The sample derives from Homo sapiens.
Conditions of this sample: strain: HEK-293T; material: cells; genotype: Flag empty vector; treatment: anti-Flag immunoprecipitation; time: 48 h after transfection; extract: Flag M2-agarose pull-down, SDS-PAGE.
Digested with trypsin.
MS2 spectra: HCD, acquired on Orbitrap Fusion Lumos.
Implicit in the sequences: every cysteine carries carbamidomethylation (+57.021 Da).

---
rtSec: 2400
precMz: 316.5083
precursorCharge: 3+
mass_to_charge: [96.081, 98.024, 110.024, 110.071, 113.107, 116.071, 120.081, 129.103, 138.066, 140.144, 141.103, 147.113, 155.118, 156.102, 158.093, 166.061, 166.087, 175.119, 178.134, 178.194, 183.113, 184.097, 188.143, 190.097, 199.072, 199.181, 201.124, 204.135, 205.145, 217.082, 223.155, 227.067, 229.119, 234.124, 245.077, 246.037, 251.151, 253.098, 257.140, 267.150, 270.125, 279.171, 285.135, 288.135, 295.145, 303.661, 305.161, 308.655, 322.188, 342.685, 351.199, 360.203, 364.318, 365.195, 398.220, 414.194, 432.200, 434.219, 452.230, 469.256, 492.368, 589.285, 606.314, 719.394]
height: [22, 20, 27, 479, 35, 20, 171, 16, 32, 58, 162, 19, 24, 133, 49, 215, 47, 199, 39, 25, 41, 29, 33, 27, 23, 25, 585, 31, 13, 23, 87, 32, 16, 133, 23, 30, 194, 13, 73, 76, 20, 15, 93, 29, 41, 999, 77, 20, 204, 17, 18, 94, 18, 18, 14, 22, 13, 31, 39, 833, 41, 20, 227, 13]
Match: DIIHFFR [99%]
Mods: none
Molecular formula: C46H66N12O10
Matched intensity: 73%
Bond coverage: 5 of 6
Protein's organism: Homo sapiens
Precursor neutral mass: 946.503 Da
Annotated peaks:
y4++: 303.661
y3: 469.256
a2: 201.124
H immonium: 110.071
y4: 606.314
y2: 322.188
y1: 175.119
IH internal: 251.151
F immonium: 120.081
y5++: 360.203
HF internal: 285.135
IH-CO internal: 223.155
y2-NH3: 305.161
HF-CO internal: 257.140
y1-NH3: 158.093
y4-NH3++: 295.145
y3-NH3: 452.230
y4-NH3: 589.285
b2: 229.119
IHF internal: 398.220
y5: 719.394
HFF internal: 432.200